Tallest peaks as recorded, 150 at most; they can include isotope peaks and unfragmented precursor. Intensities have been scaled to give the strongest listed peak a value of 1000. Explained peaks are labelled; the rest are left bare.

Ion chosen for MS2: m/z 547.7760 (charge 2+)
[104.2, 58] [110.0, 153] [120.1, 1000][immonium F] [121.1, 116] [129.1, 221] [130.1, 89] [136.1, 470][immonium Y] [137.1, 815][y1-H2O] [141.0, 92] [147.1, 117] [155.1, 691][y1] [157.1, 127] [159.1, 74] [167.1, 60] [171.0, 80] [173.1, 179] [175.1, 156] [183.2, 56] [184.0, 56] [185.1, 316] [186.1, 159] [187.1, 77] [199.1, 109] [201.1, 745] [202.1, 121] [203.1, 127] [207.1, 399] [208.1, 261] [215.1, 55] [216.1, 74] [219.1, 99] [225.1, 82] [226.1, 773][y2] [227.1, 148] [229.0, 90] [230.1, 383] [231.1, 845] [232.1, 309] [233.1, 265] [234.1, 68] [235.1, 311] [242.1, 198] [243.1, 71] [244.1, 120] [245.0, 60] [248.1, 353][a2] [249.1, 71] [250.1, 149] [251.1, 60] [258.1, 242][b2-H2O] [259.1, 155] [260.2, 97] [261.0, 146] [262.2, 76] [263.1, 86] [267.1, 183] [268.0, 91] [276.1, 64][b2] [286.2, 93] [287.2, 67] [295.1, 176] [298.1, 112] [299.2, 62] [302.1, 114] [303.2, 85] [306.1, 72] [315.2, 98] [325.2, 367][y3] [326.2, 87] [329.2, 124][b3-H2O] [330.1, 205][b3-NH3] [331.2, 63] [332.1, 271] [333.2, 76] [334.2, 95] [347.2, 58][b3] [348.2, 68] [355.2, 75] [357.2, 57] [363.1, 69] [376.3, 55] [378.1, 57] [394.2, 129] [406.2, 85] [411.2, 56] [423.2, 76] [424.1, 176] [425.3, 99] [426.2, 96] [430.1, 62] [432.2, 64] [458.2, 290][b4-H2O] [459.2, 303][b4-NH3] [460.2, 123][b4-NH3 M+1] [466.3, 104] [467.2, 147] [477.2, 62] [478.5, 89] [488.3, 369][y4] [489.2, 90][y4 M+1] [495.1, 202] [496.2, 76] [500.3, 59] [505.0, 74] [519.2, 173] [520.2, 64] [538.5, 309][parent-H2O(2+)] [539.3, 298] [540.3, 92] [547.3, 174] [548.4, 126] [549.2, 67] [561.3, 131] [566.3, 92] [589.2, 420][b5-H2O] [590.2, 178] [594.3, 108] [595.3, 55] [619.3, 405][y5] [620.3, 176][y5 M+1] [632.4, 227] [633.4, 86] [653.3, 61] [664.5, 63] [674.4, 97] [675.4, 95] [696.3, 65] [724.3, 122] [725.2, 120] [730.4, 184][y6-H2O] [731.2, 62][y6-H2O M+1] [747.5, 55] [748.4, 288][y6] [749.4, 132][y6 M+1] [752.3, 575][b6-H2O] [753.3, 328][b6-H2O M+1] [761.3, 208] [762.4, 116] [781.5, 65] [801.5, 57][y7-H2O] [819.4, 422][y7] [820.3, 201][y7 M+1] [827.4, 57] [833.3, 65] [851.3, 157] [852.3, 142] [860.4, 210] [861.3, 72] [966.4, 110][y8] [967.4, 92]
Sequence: QFAEMYVAK(+8)
Est. probability: 0.99
PTMs: a heavy SILAC label on K9
Formula: C44[13C]6H75N9[15N]2O14S
Error: +1.5 ppm
Intensity explained: 39%
Bond coverage: 8 of 8
Taxon: Homo sapiens
Observed mass: 1093.537 Da

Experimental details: In terms of species, the sample is from Homo sapiens. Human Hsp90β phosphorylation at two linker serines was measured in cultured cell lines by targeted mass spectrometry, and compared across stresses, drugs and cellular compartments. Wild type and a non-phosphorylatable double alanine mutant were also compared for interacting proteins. The instrument was Orbitrap Fusion. Low-resolution MS/MS; allow 0.5 m/z on fragment masses.